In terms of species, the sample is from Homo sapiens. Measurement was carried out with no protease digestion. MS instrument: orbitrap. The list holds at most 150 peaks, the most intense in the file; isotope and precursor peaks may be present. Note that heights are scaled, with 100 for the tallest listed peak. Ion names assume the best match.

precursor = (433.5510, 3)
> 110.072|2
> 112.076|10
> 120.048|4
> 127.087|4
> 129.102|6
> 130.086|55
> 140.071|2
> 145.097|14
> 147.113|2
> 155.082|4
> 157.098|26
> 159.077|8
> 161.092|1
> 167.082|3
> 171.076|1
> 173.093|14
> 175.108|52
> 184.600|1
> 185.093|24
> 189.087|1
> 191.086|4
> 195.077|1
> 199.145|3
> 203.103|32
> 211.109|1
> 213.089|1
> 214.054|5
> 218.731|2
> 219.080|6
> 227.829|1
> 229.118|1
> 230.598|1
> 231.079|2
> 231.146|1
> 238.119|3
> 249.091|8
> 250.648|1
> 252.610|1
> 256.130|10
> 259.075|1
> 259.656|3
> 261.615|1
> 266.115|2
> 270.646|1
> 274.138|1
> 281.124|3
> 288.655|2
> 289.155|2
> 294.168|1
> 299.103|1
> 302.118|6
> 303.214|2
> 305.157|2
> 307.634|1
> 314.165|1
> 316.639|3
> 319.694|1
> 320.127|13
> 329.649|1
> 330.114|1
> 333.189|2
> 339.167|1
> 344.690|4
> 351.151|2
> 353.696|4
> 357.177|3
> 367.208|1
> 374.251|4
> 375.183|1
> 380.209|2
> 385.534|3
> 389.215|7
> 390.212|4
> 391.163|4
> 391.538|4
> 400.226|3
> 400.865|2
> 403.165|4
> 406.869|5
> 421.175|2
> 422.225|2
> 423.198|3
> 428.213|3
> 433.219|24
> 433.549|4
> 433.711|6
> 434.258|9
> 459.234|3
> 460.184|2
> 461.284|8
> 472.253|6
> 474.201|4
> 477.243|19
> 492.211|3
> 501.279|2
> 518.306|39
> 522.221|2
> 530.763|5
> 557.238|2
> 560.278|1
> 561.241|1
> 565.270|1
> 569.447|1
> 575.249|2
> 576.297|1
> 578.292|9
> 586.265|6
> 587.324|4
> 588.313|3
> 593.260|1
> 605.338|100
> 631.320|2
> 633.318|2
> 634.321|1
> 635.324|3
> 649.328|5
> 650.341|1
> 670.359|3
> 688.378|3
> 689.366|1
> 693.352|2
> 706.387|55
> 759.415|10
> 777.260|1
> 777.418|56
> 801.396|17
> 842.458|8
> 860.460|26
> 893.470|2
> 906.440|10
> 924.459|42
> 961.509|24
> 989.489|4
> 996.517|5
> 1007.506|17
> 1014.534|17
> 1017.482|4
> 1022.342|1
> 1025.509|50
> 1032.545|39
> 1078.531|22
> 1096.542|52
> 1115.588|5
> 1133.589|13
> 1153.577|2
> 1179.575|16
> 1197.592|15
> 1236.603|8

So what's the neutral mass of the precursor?
Taking the proton mass 1.00728 off the m/z and then multiplying by 3 gives 1297.631 Da.

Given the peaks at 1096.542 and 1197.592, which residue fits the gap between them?
The two peaks differ by 101.050; this matches threonine (T), residue mass 101.048.

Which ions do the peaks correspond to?
129.102 (y_1-H2O); 130.086 (y_1-NH3); 145.097 (internal TA-CO); 147.113 (y_1); 155.082 (internal TA-H2O); 159.077 (internal SA); 161.092 (internal TS-CO); 171.076 (internal TS-H2O); 173.093 (internal TA); 175.108 (a_2); 185.093 (b_2-H2O); 189.087 (internal TS); 191.086 (internal M[Oxidation]A-CO); 203.103 (b_2); 219.080 (internal M[Oxidation]A); 231.079 (internal TM[Oxidation]-H2O); 231.146 (y_4^2); 249.091 (internal TM[Oxidation]); 250.648 (y_5-H2O^2); 256.130 (b_3-H2O); 259.656 (y_5^2); 274.138 (b_3); 294.168 (y_6-H2O^2); 302.118 (internal ATM[Oxidation]-H2O); 303.214 (y_2); 320.127 (internal ATM[Oxidation]); 344.690 (y_7-H2O^2); 353.696 (y_7^2); 357.177 (b_4-H2O); 374.251 (y_3); 380.209 (y_8-H2O^2); 389.215 (y_8^2); 391.163 (internal ATM[Oxidation]A); 421.175 (internal TATM[Oxidation]); 433.549 (prec^3); 461.284 (y_4); 501.279 (y_5-NH3); 518.306 (y_5); 522.221 (b_5); 565.270 (a_6); 575.249 (b_6-H2O); 587.324 (y_6-H2O); 588.313 (y_6-NH3); 593.260 (b_6); 605.338 (y_6); 688.378 (y_7-H2O); 706.387 (y_7); 759.415 (y_8-H2O); 777.418 (y_8); 860.460 (y_9-CH4SO); 906.440 (y_9-H2O); 924.459 (y_9); 961.509 (y_10-CH4SO); 1025.509 (y_10); 1032.545 (y_11-CH4SO); 1078.531 (y_11-H2O); 1096.542 (y_11); 1133.589 (y_12-CH4SO); 1179.575 (y_12-H2O); 1197.592 (y_12)

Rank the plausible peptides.
TTATM[Oxidation]ATSGSARK, 99%

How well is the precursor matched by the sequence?
By calculation the m/z is 433.5505, which means an error of +1.2 ppm.

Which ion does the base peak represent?
m/z 605.338 = y_6; the last 6 residues (SGSARK), charge 1+.

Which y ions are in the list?
y1, y2, y3, y4, y5, y6, y7, y8, y9, y10, y11 and y12.